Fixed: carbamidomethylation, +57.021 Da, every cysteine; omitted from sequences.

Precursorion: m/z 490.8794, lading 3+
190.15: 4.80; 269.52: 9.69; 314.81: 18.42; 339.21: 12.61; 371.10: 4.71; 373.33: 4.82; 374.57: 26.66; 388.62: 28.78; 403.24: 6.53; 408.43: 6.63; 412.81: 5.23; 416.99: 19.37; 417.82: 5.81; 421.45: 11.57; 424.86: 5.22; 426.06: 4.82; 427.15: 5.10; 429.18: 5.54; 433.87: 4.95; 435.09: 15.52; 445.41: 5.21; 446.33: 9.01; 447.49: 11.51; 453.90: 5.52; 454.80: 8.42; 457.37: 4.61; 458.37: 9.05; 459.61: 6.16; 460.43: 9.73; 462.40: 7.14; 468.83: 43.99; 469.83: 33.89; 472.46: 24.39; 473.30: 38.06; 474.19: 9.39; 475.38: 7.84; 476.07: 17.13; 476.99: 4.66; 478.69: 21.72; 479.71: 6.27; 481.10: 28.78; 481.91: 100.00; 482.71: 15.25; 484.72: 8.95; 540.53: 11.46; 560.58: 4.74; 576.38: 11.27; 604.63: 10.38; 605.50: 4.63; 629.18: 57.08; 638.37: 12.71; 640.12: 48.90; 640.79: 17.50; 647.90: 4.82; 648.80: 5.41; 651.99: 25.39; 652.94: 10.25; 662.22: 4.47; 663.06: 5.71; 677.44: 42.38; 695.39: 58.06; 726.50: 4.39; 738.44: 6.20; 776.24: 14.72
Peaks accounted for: 638.37 -> y6; 695.39 -> y7 +G; 629.18 -> b5; 776.24 -> b6 +F; 388.62 -> b6 2+
What it could be:
* HNCCGFGGTFSVK, probability 90%
Mods: only the fixed ones; Formula: C62H91N19O19S2; Calculated mass: 1469.6180 Da; Precursor mass error: -1.1 ppm; Protein: Lactate utilization protein A (lutA, O07020); Protein positions: 168-180; Taxon: Bacillus subtilis; Observed mass: 1469.616 Da; Order not fixed by the main ion series: H1-G5, G8-K13

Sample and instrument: Biological source: Bacillus subtilis subsp. subtilis str. 168. The sample: strain: 168 trp+; material: cells; extract: Lys-C digest; method: LTQ Orbitrap Elite, CID. Ions fragmented via CID. Expect fragment mass errors of up to 0.5 m/z.